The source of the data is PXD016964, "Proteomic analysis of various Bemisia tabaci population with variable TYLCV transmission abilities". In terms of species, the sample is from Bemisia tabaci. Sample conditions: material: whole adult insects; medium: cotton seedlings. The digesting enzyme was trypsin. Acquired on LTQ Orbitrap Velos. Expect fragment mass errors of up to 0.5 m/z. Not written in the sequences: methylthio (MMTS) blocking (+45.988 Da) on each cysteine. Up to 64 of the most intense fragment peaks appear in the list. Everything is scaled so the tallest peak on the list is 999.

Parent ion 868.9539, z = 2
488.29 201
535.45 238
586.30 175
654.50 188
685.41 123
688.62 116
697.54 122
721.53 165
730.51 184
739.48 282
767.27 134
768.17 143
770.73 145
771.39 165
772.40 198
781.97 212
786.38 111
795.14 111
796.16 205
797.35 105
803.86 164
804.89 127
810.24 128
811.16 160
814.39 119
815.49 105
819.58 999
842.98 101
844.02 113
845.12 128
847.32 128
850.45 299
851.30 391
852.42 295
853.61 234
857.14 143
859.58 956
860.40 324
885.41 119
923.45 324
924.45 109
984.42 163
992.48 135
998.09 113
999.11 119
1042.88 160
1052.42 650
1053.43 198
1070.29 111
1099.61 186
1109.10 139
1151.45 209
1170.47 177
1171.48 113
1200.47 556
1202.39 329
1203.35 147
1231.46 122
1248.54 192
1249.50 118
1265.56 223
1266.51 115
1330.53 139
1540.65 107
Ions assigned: y7 852.42, y8 923.45, y9 1052.42, y10 1151.45, y11 1265.56, y13 1540.65, y14(2+) 819.58, b5 586.30, b6 685.41, b7 814.39, b8 885.41, b11 1202.39, b12 1330.53, y11-NH3 1248.54, a7 786.38, p-H2O(2+) 859.58, y8 13C 924.45, y9 13C 1053.43, b11 13C 1203.35, y11-NH3 13C 1249.50, y11 13C 1266.51
Ranking:
#1 VPFQNVEAMADKFIK (almost certain, 99%)
Formula: C80H125N19O22S; Mass error: -2.0 ppm; Intensity explained: 43%; Cleavages seen: 9 of 14; Source protein: Imaginal disc growth factor (BEMITA_LOCUS10150, A0A8K1P8G4); Residues whose order the peaks leave open: F3-Q4, M9-D11, F13-K15